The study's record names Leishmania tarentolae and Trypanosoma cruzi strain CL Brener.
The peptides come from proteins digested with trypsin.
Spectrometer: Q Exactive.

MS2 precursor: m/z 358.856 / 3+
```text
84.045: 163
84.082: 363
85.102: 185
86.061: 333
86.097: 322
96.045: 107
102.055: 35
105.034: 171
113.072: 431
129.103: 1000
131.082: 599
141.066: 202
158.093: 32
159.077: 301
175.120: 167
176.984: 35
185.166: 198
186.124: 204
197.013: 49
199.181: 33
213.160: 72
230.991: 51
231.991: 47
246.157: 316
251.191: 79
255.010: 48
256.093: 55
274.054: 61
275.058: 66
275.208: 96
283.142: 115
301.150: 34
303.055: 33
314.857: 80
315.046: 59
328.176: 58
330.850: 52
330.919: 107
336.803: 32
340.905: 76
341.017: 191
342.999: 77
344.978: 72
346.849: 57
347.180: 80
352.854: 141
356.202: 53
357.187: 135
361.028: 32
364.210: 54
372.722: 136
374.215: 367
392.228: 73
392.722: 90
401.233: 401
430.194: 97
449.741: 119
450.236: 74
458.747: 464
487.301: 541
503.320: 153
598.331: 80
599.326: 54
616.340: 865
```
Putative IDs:
1. GTDGKELQAR: 99%
Chemical formula: C43H75N15O17
Monoisotopic mass: 1073.5465 Da
Explained intensity: 59%
Backbone bonds with an ion: 8 of 9
Precursor neutral mass: 1073.546 Da
Matched peaks: 175.120 is y1 +R | 246.157 is y2 +A | 374.215 is y3 +Q | 487.301 is y4 +L | 616.340 is y5 +E | 372.722 is y6 2+ +K | 401.233 is y7 2+ +G | 458.747 is y8 2+ +D | 159.077 is b2 +GT | 158.093 is y1-NH3 | 357.187 is y3-NH3 | 598.331 is y5-H2O | 364.210 is y6-NH3 2+ | 392.228 is y7-H2O 2+ | 392.722 is y7-NH3 2+ | 449.741 is y8-H2O 2+ | 450.236 is y8-NH3 2+ | 141.066 is b2-H2O | 256.093 is b3-H2O | 131.082 is a2 | 352.854 is prec-H2O 3+ | 186.124 is internal GK | 301.150 is internal DGK | 430.194 is internal DGKE | 84.045 is imm E-H2O | 84.082 is imm K-NH3 | 86.097 is imm L/I | 102.055 is imm E